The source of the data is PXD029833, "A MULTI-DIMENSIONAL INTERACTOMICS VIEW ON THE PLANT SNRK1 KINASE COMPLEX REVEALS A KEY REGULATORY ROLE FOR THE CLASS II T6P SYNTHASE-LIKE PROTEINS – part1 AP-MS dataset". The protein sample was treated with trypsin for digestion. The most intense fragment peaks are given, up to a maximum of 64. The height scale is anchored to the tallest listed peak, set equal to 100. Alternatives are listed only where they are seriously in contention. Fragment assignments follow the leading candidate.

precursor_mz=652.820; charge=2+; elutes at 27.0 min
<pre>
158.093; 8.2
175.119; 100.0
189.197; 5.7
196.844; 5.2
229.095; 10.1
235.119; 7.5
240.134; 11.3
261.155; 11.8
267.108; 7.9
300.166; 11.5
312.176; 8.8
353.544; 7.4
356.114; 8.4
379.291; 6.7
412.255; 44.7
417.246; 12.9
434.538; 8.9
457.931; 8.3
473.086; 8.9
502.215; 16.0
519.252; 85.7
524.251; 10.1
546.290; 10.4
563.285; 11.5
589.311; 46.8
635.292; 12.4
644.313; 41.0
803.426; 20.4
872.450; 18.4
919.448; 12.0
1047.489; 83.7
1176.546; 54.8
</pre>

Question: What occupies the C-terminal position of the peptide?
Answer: R = arginine.

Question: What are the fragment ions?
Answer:
y1 +R 175.119
y3 +LE 417.246
y4 +E 546.290
y6 +EK 803.426
y8 +ED 1047.489
y8++ 524.251
y9 +E 1176.546
b4 502.215
y1-NH3 158.093
b2-H2O 240.134
precursor-NH3++ 644.313

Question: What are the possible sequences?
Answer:
1. KEEDEKELER	0.99